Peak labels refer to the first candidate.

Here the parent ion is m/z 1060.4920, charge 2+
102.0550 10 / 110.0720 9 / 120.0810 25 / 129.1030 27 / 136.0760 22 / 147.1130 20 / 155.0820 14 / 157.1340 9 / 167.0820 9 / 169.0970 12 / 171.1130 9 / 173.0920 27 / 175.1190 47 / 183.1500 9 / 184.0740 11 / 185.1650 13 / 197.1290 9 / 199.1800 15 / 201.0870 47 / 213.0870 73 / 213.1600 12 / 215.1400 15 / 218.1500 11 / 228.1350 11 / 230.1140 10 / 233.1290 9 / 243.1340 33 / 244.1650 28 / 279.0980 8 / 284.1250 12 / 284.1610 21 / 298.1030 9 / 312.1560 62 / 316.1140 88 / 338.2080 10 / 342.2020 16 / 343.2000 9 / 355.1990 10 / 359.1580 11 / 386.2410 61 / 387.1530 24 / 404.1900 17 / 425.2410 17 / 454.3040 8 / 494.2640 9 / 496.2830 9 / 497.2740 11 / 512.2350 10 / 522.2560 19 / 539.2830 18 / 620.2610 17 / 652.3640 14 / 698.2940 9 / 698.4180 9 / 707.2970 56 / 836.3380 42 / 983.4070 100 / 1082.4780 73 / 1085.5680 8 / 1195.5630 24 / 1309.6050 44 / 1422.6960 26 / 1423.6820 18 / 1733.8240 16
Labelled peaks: 102.06 (imm(E)); 120.08 (imm(F)); 169.10 (AP internal); 173.09 (a2); 175.12 (y1); 185.17 (VL-CO internal); 201.09 (b2); 213.09 (PD internal); 213.16 (VL internal); 228.14 (LN internal); 284.13 (DAP internal); 298.10 (b3-H2O); 312.16 (PDV internal); 316.11 (b3); 359.16 (a4); 387.15 (b4); 404.19 (y3); 425.24 (PDVL internal); 539.28 (PDVLN internal); 620.26 (y5); 652.36 (PDVLNL internal); 698.29 (b7); 707.30 (y6); 836.34 (y7); 983.41 (y8); 1082.48 (y9); 1195.56 (y10); 1309.61 (y11); 1422.70 (y12); 1733.82 (y15)
Plausible peptides:
* AEDAPDVLNLVFESSENDR - 99%
PTMs: none | Mass error: -0.5 ppm | Bonds covered: 13 of 18 | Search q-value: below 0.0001 | From protein: DNA sliding clamp PCNA (pcn, Q7SF71) | Position in protein: 92-110 | Species: Neurospora crassa | Precursor neutral mass: 2118.969 Da | Residues whose order the peaks leave open: A1-E2, P5-V7, S15-E16, N17-D18

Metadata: Sample species: Neurospora crassa. Recorded for this sample: strain: FGSC 2489; genotype: wild type; medium: Vogel's salts, pre-grown on 2% sucrose; treatment: D-galacturonic acid + L-rhamnose; dose: 1 mM each; time: 2 minute. Cleavage enzyme: trypsin. Recorded on Q Exactive.